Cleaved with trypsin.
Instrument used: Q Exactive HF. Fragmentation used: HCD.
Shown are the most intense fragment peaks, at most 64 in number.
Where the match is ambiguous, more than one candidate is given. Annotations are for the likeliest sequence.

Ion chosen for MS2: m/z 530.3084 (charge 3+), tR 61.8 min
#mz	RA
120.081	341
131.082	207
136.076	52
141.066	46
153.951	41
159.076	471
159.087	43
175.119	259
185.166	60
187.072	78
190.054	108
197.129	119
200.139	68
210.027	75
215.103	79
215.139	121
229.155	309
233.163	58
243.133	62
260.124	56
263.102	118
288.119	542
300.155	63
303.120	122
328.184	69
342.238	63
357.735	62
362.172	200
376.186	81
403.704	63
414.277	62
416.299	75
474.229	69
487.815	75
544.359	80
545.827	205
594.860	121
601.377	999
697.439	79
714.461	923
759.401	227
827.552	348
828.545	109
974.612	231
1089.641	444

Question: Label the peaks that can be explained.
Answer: imm F = 120.081; a2 = 131.082; b2-H2O = 141.066; b2 = 159.076; y1 = 175.119; GE internal = 187.072; y3-NH3++ = 200.139; a3 = 260.124; DF internal = 263.102; b3 = 288.119; VID internal = 328.184; y6++ = 357.735; IDF internal = 376.186; y7++ = 414.277; y3 = 416.299; y8++ = 487.815; y4 = 544.359; y5 = 601.377; y6-NH3 = 697.439; y6 = 714.461; y7 = 827.552; y8 = 974.612; y9 = 1089.641

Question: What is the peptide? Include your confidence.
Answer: TGEVIDFLLGQIKR 98%

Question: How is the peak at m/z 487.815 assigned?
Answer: m/z: 487.815 | Ion: y8++ | Description: the last 8 residues (FLLGQIKR), charge 2+

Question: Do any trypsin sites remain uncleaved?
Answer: Cleavage was missed after K13, for a total of 1.

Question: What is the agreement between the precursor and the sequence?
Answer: +3.1 ppm, based on a calculated m/z of 530.3068.

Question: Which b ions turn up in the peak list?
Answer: b2 and b3.